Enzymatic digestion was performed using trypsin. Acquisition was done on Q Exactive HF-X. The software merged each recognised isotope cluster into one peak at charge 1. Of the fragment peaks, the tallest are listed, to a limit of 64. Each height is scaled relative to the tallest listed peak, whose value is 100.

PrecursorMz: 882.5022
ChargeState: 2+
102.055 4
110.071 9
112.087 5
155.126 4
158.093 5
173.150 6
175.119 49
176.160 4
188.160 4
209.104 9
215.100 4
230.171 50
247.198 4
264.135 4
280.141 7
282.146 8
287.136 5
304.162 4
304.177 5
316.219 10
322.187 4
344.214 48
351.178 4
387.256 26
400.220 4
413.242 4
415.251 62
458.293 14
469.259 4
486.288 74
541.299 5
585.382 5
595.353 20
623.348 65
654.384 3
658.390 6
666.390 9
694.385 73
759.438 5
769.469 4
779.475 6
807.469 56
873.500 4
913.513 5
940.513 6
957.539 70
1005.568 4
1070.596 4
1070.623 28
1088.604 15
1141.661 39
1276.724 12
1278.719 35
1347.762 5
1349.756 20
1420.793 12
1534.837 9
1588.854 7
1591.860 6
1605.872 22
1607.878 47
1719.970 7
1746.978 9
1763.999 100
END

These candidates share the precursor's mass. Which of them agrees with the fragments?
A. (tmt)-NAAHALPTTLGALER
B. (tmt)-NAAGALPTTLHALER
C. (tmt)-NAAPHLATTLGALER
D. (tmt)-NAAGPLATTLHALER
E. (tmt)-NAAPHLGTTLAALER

A
Matching b and y ions: 19 for A, 11 for B, 13 for C, 11 for D and 10 for E.

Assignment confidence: firm
Matched peaks:
175.119  y1
304.162  y2
658.390  y6
759.438  y7
957.539  y9
1070.623  y10
1141.661  y11
1278.719  y12
1349.756  y13
1420.793  y14
344.214  b1
415.251  b2
486.288  b3
623.348  b4
694.385  b5
807.469  b6
1005.568  b8
1276.724  b11
1347.762  b12
158.093  y1-NH3
287.136  y2-NH3
400.220  y3-NH3
940.513  y9-NH3
469.259  b3-NH3
1088.604  b9-H2O
316.219  a1
387.256  a2
458.293  a3
595.353  a4
666.390  a5
779.475  a6
873.500  precursor-H2O++
1763.999  precursor
209.104  int AH
280.141  int AAH
322.187  int HAL
351.178  int AAHA
413.242  int LPTT
541.299  int PTTLGA
102.055  imm. E
110.071  imm. H
112.087  imm. R-NH3
230.171  tag ion